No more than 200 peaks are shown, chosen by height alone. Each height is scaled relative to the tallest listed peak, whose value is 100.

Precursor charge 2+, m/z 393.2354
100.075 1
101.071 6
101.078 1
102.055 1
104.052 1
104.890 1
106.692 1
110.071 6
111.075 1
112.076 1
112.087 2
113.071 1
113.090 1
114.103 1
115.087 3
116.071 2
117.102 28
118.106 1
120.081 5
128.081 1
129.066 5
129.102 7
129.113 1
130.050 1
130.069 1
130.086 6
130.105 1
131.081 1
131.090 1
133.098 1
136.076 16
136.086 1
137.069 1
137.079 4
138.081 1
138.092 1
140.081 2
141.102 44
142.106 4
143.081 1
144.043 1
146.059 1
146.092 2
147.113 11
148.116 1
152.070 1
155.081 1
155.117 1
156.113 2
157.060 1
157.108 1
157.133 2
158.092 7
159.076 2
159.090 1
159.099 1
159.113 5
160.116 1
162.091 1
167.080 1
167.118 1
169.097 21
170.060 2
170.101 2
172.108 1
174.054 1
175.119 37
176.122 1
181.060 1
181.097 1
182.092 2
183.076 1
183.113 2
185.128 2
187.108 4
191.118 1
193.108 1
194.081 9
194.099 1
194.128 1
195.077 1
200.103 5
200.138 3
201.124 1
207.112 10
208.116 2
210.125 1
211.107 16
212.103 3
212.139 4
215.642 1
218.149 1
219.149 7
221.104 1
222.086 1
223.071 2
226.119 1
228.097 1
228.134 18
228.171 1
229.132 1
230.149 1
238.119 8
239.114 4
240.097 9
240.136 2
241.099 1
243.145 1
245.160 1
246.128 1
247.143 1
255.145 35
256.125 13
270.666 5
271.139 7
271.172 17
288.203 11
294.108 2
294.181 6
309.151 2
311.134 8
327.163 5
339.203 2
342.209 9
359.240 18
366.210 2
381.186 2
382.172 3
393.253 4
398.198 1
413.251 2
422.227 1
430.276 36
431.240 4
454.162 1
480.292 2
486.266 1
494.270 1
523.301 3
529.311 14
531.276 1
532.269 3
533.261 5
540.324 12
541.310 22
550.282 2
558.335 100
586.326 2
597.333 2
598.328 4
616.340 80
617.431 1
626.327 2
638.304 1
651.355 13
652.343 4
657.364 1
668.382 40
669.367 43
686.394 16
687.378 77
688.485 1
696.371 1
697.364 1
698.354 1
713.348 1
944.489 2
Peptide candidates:
#1 VQQAALR, secure, 99%
PTMs: none
Molecular formula: C33H60N12O10
Error: +0.9 ppm
Intensity explained: 35%
Cleavages seen: 6 of 6
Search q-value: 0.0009
What each peak is: y1 175.119, y2 288.203, y3 359.240, y4 430.276, y4++ 215.642, y5 558.335, y6 686.394, b2 228.134, y1-H2O 157.108, y1-NH3 158.092, y3-NH3 342.209, y4-NH3 413.251, y5-NH3 541.310, y6-NH3 669.367, b2-H2O 210.125, b2-NH3 211.107, a2 200.138, internal QAA 271.139, imm. Q 101.071, imm. R-NH3 112.087, imm. R 129.113, imm. R-NH3 M+1 113.090, y1 M+1 176.122

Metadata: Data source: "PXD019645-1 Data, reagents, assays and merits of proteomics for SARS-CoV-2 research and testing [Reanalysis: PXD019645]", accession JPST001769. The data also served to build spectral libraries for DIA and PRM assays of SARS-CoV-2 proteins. The protease used was trypsin. Spectra from Orbitrap Fusion Lumos.